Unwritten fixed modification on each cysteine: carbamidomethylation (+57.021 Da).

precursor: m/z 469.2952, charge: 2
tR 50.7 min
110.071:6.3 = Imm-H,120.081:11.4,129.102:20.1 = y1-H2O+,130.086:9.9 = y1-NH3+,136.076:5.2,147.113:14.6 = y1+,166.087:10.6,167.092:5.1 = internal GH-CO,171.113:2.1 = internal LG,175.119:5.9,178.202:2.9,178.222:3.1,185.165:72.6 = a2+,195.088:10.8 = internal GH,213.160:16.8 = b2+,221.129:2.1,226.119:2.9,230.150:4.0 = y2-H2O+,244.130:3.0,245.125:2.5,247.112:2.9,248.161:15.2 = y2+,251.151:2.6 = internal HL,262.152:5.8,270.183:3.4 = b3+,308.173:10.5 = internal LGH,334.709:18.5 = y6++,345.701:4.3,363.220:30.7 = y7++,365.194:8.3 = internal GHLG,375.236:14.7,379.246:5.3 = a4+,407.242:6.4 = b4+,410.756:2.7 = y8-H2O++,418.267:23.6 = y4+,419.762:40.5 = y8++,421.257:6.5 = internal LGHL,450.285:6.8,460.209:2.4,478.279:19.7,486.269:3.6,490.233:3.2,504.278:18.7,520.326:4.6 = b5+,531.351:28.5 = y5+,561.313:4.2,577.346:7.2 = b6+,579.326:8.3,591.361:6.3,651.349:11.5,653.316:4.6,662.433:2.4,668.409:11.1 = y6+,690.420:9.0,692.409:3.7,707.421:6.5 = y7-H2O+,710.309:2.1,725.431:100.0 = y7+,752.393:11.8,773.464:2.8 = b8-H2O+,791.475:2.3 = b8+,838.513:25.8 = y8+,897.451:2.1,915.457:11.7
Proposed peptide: VLGHLGITK (prob. 99%)
PTMs: none
Chemical formula: C43H76N12O11
Mass error: +0.2 ppm
Cleavages seen: 8 of 8
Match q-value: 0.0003
Neutral mass: 936.576 Da

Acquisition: This one is from Macaca mulatta. Sample conditions: material: depleted plasma; health: cortical injury of primary motor cortex; time: 14 days after injury (before second infusion). The enzyme used for digestion was trypsin. Acquisition details: instrument Orbitrap Fusion Lumos, fragmentation HCD.